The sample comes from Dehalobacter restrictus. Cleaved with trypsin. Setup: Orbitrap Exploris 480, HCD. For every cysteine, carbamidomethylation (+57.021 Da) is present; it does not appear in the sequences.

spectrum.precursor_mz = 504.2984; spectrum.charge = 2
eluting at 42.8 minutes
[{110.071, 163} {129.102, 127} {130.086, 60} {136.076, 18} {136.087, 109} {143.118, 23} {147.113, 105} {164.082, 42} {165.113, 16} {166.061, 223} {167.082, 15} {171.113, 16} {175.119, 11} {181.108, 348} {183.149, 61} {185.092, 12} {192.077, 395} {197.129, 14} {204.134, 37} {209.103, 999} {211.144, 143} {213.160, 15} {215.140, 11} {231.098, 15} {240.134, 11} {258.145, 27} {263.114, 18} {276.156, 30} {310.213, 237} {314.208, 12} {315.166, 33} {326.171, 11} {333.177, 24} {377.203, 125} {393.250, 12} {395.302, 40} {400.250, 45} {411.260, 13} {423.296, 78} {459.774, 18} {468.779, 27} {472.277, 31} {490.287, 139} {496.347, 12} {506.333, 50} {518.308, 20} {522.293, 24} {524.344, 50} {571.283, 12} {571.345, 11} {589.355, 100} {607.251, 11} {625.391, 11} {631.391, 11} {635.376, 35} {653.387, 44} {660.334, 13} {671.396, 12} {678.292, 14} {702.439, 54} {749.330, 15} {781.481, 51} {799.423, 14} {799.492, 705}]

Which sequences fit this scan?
{"AHPLVLTEK": "firm"}

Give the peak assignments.
209.103 -> b2, 799.492 -> y7, 181.108 -> a2, 310.213 -> internal-PLV, 110.071 -> H immonium, 211.144 -> internal-PL, 490.287 -> y4, 129.102 -> y1-H2O, 377.203 -> y3, 147.113 -> y1, 589.355 -> y5, 423.296 -> internal-PLVL, 183.149 -> internal-PL-CO, 130.086 -> y1-NH3, 702.439 -> y6, 781.481 -> y7-H2O, 524.344 -> internal-PLVLT, 400.250 -> y7++, 653.387 -> internal-PLVLTE, 472.277 -> y4-H2O, 276.156 -> y2, 468.779 -> y8++, 258.145 -> y2-H2O, 518.308 -> b5, 459.774 -> y8-H2O++, 231.098 -> internal-TE, 213.160 -> internal-LV, 197.129 -> internal-LT-H2O, 314.208 -> internal-VLT, 631.391 -> b6, 571.345 -> y5-H2O, 215.140 -> internal-LT

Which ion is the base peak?
The peak at m/z 209.103 belongs to b2, i.e. the first 2 residues (AH), charge 1+.

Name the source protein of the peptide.
Arginine biosynthesis bifunctional protein ArgJ (argJ, A0A857DGR3), residues 60 to 68.

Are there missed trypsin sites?
None present.